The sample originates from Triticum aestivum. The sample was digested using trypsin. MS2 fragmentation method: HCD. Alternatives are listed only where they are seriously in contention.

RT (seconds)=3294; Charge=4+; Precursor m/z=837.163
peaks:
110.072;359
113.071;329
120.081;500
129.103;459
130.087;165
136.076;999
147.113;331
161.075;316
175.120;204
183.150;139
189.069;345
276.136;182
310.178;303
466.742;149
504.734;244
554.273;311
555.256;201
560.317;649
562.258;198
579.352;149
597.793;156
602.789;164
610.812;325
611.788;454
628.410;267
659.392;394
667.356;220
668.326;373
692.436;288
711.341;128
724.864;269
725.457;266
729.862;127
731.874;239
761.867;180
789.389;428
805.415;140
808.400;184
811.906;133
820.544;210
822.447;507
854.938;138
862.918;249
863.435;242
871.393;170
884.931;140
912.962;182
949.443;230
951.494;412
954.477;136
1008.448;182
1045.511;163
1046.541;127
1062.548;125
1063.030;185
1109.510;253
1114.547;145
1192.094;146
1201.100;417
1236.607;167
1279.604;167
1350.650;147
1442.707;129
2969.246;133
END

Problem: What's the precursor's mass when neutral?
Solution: Computed: 3344.623 Da. Method: (m/z − 1.00728) × 4.

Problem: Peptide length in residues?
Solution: The peptide has 29 residues.

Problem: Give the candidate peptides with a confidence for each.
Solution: DPNEKRDHMVLLEFVTAAGITHGM(ox)DELYK
Conf.: very strong
Close rivals: none

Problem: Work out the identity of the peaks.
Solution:
110.072,Imm-H
120.081,Imm-F
129.103,y1-18
130.087,y1-17
136.076,Imm-Y
147.113,y1
310.178,y2
504.734,y8^2
555.256,y9^2
562.258,b9^2
602.789,b10-18^2
611.788,b10^2
668.326,b11^2
711.341,y13^2
724.864,b12^2
761.867,y14^2
789.389,b13^2
862.918,b14^2
871.393,y7
884.931,y16^2
949.443,y17^2
954.477,b16-17^2
1008.448,y8
1062.548,b19^2
1109.510,y9
1279.604,y11
1350.650,y12

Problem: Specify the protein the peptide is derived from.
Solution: Green fluorescent protein (GFP, P42212, Aequorea victoria), residues 210 to 238.